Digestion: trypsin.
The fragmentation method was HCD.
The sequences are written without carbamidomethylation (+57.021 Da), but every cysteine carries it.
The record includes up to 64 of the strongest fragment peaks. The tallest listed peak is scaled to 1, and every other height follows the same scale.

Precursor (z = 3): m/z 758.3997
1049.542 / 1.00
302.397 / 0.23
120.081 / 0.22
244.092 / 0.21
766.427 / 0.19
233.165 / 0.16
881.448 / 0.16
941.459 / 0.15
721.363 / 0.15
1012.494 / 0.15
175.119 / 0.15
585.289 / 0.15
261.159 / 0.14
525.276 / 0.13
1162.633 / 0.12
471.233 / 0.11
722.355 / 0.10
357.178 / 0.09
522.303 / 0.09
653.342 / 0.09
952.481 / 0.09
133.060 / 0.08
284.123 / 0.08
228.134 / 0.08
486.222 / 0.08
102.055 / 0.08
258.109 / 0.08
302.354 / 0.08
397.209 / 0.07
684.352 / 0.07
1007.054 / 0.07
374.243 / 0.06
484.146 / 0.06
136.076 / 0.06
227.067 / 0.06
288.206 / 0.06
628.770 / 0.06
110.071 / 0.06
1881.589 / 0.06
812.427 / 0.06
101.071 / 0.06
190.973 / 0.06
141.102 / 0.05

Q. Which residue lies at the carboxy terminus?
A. Arginine (R)

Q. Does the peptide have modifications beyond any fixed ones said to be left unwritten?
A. No reportable modification.

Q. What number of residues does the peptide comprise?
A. Peptide length = 20 residues.

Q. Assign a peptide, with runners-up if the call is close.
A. DQLEVVQEAVLPADIMFSLR [secure]

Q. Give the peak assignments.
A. 175.119 is y1 | 288.206 is y2 | 522.303 is y4 | 653.342 is y5 | 766.427 is y6 | 881.448 is y7 | 952.481 is y8 | 1049.542 is y9 | 525.276 is y9(2+) | 1162.633 is y10 | 244.092 is b2 | 357.178 is b3 | 486.222 is b4 | 585.289 is b5 | 684.352 is b6 | 812.427 is b7 | 941.459 is b8 | 1012.494 is b9 | 1007.054 is y18-17(2+) | 227.067 is b2-17 | 228.134 is internal-VQ | 258.109 is internal-QE | 284.123 is internal-PAD | 397.209 is internal-LPAD | 101.071 is imm Q | 102.055 is imm E | 120.081 is imm F

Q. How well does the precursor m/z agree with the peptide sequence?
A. Theory gives m/z 758.3997; the error is then 0.0 ppm.

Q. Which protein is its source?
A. Chondroitin sulfate proteoglycan 4 (Cspg4, Q8VHY0, Mus musculus), residues 1265 to 1284 (other genes whose proteins hold it: 1).